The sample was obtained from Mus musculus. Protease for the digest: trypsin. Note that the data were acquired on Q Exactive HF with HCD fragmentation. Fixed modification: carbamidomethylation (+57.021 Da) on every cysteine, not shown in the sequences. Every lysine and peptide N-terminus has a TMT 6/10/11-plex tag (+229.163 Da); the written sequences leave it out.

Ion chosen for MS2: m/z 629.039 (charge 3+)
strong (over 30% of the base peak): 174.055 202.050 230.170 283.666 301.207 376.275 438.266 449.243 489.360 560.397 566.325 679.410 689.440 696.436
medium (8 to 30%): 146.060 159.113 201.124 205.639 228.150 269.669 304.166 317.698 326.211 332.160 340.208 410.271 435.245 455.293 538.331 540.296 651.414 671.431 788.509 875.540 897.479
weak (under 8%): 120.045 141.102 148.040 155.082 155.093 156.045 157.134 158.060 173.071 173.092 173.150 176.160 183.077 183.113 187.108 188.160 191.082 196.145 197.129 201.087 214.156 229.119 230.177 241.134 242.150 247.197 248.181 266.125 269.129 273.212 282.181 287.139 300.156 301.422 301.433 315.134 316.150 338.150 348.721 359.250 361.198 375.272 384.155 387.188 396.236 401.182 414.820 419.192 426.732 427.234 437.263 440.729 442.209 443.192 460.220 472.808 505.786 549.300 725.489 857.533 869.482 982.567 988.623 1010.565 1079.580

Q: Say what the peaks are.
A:
b2: 438.27
y1: 376.28
b3: 566.33
b3 2+: 283.67
y3: 560.40
tag ion: 230.17
y4: 689.44
y2: 489.36
b5 2+: 449.24
b1: 301.21
b4: 679.41
y6: 875.54
a2: 410.27
b4 2+: 340.21
b5: 897.48
SV-CO internal: 159.11
y4-H2O: 671.43
b7-H2O 2+: 540.30
y5: 788.51
a3: 538.33
LW[Dioxidation] internal: 332.16
LS internal: 201.12
a4: 651.41
LW[Dioxidation]-CO internal: 304.17
a1: 273.21
a5: 869.48
W[Dioxidation]LS-H2O internal: 401.18
VE internal: 229.12
SV internal: 187.11
b5-NH3 2+: 440.73
LS-H2O internal: 183.11
b7-H2O: 1079.58
HQ internal: 266.13
QL internal: 242.15
EA internal: 201.09
VEA internal: 300.16
y7: 988.62
SVE internal: 316.15
a6: 982.57
EA-CO internal: 173.09
y6-H2O: 857.53
QL-CO internal: 214.16
b6: 1010.57
b7 2+: 549.30
b6 2+: 505.79
SVEA internal: 387.19
y1-NH3: 359.25
W[Dioxidation]LS internal: 419.19
QLW[Dioxidation] internal: 460.22
EA-H2O internal: 183.08

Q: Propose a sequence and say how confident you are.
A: AHQLW[Dioxidation]LSVEALK
Estimated probability: 0.90

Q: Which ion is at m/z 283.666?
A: Assignment for m/z 283.666: b3 2+, i.e. the first 3 residues (AHQ), charge 2+.